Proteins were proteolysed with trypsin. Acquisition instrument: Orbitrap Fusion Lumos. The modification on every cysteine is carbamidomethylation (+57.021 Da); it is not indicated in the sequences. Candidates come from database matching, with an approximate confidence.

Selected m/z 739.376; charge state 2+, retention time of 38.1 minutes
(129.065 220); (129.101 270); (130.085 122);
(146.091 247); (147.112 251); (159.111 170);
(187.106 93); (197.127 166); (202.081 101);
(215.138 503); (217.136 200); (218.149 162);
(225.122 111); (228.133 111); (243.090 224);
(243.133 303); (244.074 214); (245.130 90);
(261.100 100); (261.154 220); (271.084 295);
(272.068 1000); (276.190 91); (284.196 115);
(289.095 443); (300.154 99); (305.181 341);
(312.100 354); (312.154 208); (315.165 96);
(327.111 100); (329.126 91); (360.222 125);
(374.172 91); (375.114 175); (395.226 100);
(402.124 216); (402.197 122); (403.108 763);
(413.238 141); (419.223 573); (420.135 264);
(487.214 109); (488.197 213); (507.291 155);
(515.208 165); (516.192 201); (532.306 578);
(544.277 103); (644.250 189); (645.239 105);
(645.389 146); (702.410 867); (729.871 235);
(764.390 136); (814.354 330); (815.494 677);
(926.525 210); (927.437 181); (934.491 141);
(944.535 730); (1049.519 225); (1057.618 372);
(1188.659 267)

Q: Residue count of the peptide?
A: Peptide length = 13 residues.

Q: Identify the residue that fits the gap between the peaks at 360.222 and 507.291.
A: The difference is 147.069, which corresponds to phenylalanine (F), residue mass 147.068.

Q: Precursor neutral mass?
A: Taking the proton mass 1.00728 off the m/z and then multiplying by 2 gives 1476.737 Da.

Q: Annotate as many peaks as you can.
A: 215.138 a2, 243.133 b2, 129.101 y1-H2O, 147.112 y1, 1049.519 y9, 261.154 y2, 312.154 b3-H2O, 507.291 y4, 934.491 y8, 764.390 y6, 360.222 y3, 130.085 y1-NH3, 225.122 b2-H2O

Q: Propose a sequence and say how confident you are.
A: ELSVDGIQEFVNK
Certainty: near certain
Probable co-eluting peptide: QCMIELGILNSAK (2+), giving 218.149 y2, 289.095 b2, 305.181 y3, 419.223 y4, 420.135 b3, 532.306 y5, 645.389 y6, 702.410 y7, 815.494 y8, 944.535 y9, 1057.618 y10, 1188.659 y11